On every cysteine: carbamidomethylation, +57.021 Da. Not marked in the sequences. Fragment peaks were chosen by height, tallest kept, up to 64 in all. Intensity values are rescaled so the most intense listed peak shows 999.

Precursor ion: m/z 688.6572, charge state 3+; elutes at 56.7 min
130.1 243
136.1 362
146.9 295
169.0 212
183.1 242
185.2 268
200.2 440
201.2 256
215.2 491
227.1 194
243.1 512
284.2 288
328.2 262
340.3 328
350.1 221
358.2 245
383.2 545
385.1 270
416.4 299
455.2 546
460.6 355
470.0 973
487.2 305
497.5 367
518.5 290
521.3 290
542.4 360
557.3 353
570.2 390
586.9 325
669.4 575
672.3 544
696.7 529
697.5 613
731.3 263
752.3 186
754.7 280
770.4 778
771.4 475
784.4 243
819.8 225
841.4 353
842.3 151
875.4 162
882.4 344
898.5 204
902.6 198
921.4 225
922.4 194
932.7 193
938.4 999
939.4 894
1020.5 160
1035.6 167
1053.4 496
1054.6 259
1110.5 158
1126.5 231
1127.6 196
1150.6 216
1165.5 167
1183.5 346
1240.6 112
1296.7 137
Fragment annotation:
938.4 → y9
470.0 → y9^2
770.4 → y7
669.4 → y6
383.2 → y3
672.3 → b6
696.7 → y13^2
1053.4 → y10
771.4 → y7 isotope
200.2 → b2
841.4 → y8
557.3 → b5
882.4 → b8
518.5 → y10-H2O^2
284.2 → y2
754.7 → y14^2
130.1 → y1-NH3
784.4 → b15^2
183.1 → b2-NH3
1126.5 → b10
921.4 → y9-NH3
1127.6 → b10 isotope
752.3 → b7-NH3 or y7-H2O
1165.5 → y11-NH3
875.4 → y16^2
842.3 → y8 isotope
Proposed peptide: QADIEDPLEDPATGDNVHK
Confidence: 99%
Elemental formula: C86H134N24O35
Monoisotopic mass: 2062.9443 Da
Intensity explained: 47%
Bond coverage: 13 of 18
From protein: V-type proton ATPase subunit a (atp6v0a1a, A0A8M2BB25)
Species: Danio rerio
Precursor neutral mass: 2062.950 Da

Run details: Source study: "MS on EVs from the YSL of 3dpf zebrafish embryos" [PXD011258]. organism=Danio rerio. Digest: trypsin. Fragment spectra were generated by HCD and measured on LTQ Orbitrap. Fragments were measured at unit resolution, so match them within 0.5 m/z.